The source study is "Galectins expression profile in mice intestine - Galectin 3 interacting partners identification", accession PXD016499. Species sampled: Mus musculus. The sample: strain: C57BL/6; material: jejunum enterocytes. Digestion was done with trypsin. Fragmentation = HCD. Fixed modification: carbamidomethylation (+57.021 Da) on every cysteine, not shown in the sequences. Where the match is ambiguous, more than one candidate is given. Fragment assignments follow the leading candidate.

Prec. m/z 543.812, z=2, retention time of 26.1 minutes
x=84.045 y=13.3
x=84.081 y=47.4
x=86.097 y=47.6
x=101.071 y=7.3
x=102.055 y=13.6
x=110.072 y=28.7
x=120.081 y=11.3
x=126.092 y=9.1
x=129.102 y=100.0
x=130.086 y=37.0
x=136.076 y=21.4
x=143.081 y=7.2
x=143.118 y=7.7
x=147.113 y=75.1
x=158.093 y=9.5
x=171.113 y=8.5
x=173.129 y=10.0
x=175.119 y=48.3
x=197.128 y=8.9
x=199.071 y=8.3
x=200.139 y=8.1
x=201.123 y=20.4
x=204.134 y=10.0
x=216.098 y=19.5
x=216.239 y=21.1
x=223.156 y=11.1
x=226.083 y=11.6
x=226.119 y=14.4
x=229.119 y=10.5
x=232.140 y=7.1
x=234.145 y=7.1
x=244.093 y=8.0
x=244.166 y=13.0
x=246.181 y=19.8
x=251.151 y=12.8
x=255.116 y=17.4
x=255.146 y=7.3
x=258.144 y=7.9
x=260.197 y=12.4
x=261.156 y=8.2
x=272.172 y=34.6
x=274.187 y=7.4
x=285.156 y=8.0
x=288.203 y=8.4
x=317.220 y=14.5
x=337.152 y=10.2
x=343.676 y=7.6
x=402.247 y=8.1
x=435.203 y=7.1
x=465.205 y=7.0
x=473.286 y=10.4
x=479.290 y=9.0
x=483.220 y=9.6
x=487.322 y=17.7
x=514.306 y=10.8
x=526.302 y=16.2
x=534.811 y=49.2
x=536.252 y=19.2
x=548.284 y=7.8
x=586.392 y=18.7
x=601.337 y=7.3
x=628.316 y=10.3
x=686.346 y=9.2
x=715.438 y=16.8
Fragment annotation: 147.113 -> y1, 246.181 -> y2, 317.220 -> y3, 487.322 -> y5, 244.166 -> y5²⁺, 586.392 -> y6, 715.438 -> y7, 479.290 -> y9²⁺, 244.093 -> b2, 129.102 -> y1-H2O, 130.086 -> y1-NH3, 226.083 -> b2-H2O, 483.220 -> b4-H2O, 102.055 -> a1, 216.098 -> a2, 534.811 -> parent-H2O²⁺, 84.045 -> E-H2O immonium, 84.081 -> K-NH3 immonium, 86.097 -> L/I immonium
Match: ENKEVGLAVK
Assignment confidence: 0.99
Modifications: none
Elemental formula: C47H83N13O16
Theoretical neutral mass: 1085.6081 Da
Bonds covered: 8 of 9
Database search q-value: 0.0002
Protein match: NEDD8 ultimate buster 1 (Nub1, P54729)
Protein positions: 30-39
Species: Mus musculus
Neutral mass: 1085.609 Da